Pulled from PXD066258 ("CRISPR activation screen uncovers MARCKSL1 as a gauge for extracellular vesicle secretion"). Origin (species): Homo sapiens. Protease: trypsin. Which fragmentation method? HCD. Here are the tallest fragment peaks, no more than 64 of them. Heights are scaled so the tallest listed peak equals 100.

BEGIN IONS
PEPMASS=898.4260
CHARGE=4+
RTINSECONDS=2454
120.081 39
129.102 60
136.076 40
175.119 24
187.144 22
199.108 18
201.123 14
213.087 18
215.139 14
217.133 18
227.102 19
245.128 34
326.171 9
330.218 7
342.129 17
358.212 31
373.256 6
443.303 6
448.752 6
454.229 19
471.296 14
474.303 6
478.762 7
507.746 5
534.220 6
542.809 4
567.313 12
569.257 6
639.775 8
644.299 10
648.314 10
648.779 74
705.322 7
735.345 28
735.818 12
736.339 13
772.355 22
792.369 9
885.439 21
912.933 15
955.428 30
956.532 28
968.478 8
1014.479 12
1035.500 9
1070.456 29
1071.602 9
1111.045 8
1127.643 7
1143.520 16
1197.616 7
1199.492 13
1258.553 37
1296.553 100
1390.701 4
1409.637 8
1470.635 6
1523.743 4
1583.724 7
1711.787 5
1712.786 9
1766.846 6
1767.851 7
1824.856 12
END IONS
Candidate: SDGREVQLEEDPDLQLPFLLPEDGYSC(+57.02)DVVR (0.99)
PTMs: carbamidomethylation on C27
Molecular formula: C155H240N40O56S
Matched intensity: 77%
Backbone bonds with an ion: 20 of 30
Taxon: Homo sapiens
Neutral mass: 3589.675 Da
Order not fixed by the main ion series: S1-E5, P12-D13, P17-L19, G24-Y25, C27-D28
Peak annotations:
y1+: 175.119
y3+: 373.256
y5+: 648.314
y6+: 735.345
y8+: 955.428
y9+: 1070.456
y10+: 1199.492
y11+: 1296.553
y11++: 648.779
y12+: 1409.637
y12++: 705.322
y15+: 1766.846
y26++: 1523.743
b6+: 644.299
b7+: 772.355
b8+: 885.439
b9+: 1014.479
b9++: 507.746
b10+: 1143.520
b11+: 1258.553
b13+: 1470.635
b13++: 735.818
b14+: 1583.724
b14++: 792.369
b15+: 1711.787
b16+: 1824.856
b16++: 912.933
y11-H2O++: 639.775
int(PE-CO): 199.108
int(DP): 213.087
int(PF-CO): 217.133
int(PE): 227.102
int(PF): 245.128
int(PDL): 326.171
int(EDP): 342.129
int(LPF): 358.212
int(PDLQ): 454.229
int(LPFL): 471.296
int(PDLQL): 567.313
immonium F: 120.081
immonium Y: 136.076
b15+ M+1: 1712.786
y15+ M+1: 1767.851